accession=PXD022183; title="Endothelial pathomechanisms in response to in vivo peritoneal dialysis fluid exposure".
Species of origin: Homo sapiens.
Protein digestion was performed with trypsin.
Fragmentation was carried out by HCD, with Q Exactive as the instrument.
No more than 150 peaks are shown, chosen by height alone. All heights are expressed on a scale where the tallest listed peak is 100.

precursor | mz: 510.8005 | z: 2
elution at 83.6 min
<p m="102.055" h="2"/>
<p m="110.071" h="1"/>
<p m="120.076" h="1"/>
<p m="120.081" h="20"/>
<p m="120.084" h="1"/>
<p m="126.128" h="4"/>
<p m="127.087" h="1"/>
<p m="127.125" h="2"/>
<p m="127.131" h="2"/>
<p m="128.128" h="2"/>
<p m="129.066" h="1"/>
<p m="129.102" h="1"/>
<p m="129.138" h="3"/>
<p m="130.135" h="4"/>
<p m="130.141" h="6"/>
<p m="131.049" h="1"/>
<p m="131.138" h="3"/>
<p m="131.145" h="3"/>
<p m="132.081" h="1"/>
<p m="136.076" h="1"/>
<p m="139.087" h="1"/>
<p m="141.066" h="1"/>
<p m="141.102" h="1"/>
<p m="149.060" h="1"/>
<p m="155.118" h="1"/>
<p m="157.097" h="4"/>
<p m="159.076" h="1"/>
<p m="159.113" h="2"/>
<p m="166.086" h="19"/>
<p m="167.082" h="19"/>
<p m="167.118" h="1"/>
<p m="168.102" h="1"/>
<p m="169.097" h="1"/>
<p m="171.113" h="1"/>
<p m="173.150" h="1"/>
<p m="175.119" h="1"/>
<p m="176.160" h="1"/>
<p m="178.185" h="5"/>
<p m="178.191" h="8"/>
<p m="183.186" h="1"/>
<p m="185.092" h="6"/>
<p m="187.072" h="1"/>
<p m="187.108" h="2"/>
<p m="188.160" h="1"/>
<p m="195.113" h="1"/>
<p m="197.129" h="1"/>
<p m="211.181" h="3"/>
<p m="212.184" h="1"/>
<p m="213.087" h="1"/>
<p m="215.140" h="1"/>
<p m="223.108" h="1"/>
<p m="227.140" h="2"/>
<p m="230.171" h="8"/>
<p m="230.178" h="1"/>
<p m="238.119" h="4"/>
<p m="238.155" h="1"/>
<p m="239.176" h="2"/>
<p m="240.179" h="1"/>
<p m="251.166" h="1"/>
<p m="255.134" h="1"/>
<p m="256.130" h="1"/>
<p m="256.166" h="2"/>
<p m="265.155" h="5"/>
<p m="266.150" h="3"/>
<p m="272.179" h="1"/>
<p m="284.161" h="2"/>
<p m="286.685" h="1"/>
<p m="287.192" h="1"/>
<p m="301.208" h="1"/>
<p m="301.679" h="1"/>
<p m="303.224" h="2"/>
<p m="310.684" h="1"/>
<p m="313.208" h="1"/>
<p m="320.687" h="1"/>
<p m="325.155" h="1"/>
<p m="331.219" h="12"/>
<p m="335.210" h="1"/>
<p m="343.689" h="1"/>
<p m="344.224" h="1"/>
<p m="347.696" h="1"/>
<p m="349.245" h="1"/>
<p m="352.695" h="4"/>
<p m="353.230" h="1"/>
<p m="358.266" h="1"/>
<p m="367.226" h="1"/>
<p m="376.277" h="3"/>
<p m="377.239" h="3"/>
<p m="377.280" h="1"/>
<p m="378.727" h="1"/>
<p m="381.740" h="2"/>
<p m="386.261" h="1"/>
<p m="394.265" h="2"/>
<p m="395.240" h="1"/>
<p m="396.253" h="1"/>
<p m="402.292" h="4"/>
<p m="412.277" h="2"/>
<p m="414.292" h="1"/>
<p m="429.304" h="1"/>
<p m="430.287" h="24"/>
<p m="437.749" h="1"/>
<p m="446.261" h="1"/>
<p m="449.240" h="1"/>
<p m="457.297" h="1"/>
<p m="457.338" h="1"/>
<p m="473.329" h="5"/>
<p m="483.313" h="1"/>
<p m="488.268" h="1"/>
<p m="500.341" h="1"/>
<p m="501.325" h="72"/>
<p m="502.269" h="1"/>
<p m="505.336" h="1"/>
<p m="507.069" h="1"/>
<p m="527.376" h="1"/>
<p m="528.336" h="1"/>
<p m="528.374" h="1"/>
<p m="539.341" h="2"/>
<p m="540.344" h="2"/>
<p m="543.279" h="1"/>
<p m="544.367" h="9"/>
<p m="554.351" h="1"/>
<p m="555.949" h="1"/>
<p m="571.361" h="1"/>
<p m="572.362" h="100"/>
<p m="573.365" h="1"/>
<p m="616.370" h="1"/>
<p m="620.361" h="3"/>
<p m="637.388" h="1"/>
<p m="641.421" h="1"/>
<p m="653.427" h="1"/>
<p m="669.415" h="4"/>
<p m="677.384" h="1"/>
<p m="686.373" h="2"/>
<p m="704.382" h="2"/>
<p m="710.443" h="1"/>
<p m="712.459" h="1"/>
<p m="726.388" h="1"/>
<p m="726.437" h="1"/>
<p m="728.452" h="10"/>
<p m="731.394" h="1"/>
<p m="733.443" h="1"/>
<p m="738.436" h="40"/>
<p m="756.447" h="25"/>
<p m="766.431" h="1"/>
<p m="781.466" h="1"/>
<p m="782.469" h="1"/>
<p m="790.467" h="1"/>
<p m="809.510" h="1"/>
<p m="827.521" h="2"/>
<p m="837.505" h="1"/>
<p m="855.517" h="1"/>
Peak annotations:
  572.362 b(4)
  501.325 b(3)
  738.436 b(6)-H2O
  756.447 b(6)
  430.287 b(2)
  120.081 immonium F
  167.082 internal PS-H2O
  166.086 y(1)
  331.219 b(1)
  728.452 a(6)
  544.367 a(4)
  230.171 cleaved tag
  185.092 internal PS
  130.141 tag reporter
  473.329 a(3)
  265.155 y(2)
  669.415 b(5)
  402.292 a(2)
  238.119 internal APS-H2O
  157.097 internal PS-CO
  130.135 tag reporter
  126.128 tag reporter
  131.138 tag reporter
  131.145 tag reporter
  129.138 tag reporter
  266.150 internal PSV-H2O
  827.521 a(7)
  128.128 tag reporter
  127.125 tag reporter
  303.224 a(1)
  127.131 tag reporter
  412.277 b(2)-H2O
  284.161 internal PSV
  159.113 internal SV-CO
  187.108 internal SV
  449.240 y(4)
  141.102 internal AP-CO
  554.351 b(4)-H2O
  641.421 a(5)
  169.097 internal AP
  483.313 b(3)-H2O
  256.130 internal APS
  855.517 b(7)
  837.505 b(7)-H2O
  573.365 b(4) iso1
  502.269 y(5)-H2O
  171.113 internal VA
Peptide call: (tmt)-TVAAPSVF (very strong, 99%)
Molecular formula: C45[13C]4H78N9[15N]O13 | Monoisotopic mass: 1019.5854 Da | Share of listed intensity explained: 81% | Bond coverage: 7 of 7 | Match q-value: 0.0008 | Measured neutral mass: 1019.586 Da | Cleavage: one end was not made by the enzyme